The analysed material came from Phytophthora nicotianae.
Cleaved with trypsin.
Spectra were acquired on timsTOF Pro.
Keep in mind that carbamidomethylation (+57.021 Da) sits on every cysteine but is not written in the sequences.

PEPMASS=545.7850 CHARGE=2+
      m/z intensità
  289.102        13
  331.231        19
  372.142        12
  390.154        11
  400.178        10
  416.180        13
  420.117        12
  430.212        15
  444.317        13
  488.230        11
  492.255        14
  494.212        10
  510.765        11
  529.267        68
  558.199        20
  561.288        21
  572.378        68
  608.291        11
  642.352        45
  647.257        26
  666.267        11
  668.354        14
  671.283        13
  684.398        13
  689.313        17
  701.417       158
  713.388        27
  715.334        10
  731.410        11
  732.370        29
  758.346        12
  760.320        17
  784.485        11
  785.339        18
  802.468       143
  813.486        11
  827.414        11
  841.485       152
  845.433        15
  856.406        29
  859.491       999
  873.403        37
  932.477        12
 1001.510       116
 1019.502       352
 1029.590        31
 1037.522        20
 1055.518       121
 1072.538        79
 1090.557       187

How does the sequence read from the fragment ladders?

Precursor neutral mass is 1089.555 Da (m/z 545.7850, charge state 2+).

y series, read from the C-terminus, beginning at water plus a proton (19.018):
y(n) 331.231: +312.213 = a gap consistent with R + R
y(n) 444.317: +113.086 = L/I
y(n) 572.378: +128.061 = Q
y(n) 701.417: +129.039 = E
y(n) 802.468: +101.051 = T
y(n) 859.491: +57.023 = G
y(n) 1019.502: +160.011 = C(+57.02)
The last y ion falls 71.06 short of MH+, which corresponds to A

b series, N-terminal end first, starting from the mass of a proton (1.007):
b(n) 289.102: +288.095 = a gap that fits C(+57.02) + Q (order open)
b(n) 647.257: +358.155 = a gap of unknown composition

Putting the steps together: ACGTEQL[312.213]. This is not a full sequence. Leu and Ile weigh the same, so both are written L.

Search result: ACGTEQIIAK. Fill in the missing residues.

IAK accounts for the 312.213 gap (calc. 312.216).
The peptide's calculated mass is 1089.549 Da.

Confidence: 99%
Ions assigned: 289.102 [b3] | 331.231 [y3] | 416.180 [int(GTEQ)] | 444.317 [y4] | 572.378 [y5] | 647.257 [b6] | 684.398 [y6-NH3] | 701.417 [y6] | 760.320 [b7] | 802.468 [y7] | 841.485 [y8-H2O] | 859.491 [y8] | 873.403 [b8] | 1001.510 [y9-H2O] | 1019.502 [y9] | 1090.557 [precursor]